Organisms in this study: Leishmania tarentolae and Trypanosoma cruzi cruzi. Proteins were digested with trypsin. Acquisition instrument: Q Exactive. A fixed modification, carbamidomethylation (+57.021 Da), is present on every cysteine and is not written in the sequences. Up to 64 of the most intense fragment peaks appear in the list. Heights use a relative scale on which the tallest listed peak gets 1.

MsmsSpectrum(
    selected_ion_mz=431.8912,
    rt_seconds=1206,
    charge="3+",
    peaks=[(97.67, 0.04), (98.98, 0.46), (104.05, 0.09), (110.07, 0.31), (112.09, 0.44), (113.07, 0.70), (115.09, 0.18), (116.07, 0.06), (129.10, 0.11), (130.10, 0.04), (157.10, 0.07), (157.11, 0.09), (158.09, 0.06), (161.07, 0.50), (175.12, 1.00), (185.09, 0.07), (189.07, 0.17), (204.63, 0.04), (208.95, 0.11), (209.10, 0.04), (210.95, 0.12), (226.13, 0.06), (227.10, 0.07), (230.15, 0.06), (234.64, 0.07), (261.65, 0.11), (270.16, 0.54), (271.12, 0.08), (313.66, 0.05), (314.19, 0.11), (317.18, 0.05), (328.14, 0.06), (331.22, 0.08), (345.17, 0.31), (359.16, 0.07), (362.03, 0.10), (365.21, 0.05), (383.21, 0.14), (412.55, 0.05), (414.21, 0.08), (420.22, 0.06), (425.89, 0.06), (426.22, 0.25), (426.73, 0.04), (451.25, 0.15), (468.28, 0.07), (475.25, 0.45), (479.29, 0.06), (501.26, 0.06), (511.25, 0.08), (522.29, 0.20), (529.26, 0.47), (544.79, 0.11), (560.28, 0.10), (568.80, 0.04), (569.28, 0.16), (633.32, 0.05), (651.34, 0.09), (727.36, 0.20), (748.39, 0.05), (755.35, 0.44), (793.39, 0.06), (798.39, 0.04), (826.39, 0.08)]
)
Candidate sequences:
* GMRPSPEAHRR: 99%
Modified residues: none; Elemental formula: C52H88N22O15S; Mass error: -0.2 ppm; Bonds covered: 9 of 10; Source protein: Uncharacterized protein (LtaPh_2624200, A0A640KK23); Position in protein: 26-36; Organism: Leishmania tarentolae
Fragment assignments: y1 at 175.12 | y2 at 331.22 | y3 at 468.28 | y3(2+) at 234.64 | y4(2+) at 270.16 | y6(2+) at 383.21 | y7(2+) at 426.73 | y8(2+) at 475.25 | b2 at 189.07 | b3 at 345.17 | b5 at 529.26 | b6(2+) at 313.66 | b7 at 755.35 | b8 at 826.39 | b10(2+) at 560.28 | y1-H2O at 157.11 | y1-NH3 at 158.09 | y2-NH3 at 314.19 | y3-NH3 at 451.25 | y3-NH3(2+) at 226.13 | y4-NH3 at 522.29 | y4-NH3(2+) at 261.65 | y5-NH3 at 651.34 | y6-NH3 at 748.39 | y9-NH3(2+) at 544.79 | b3-NH3 at 328.14 | b5-H2O at 511.25 | a2 at 161.07 | a3 at 317.18 | a5 at 501.26 | a7 at 727.36 | a8 at 798.39 | p-H2O(3+) at 425.89 | p-NH3(3+) at 426.22 | int PS-CO at 157.10 | int PS at 185.09 | int AH at 209.10 | int PE at 227.10 | int AHR at 365.21 | imm M at 104.05 | imm H at 110.07 | imm R-NH3 at 112.09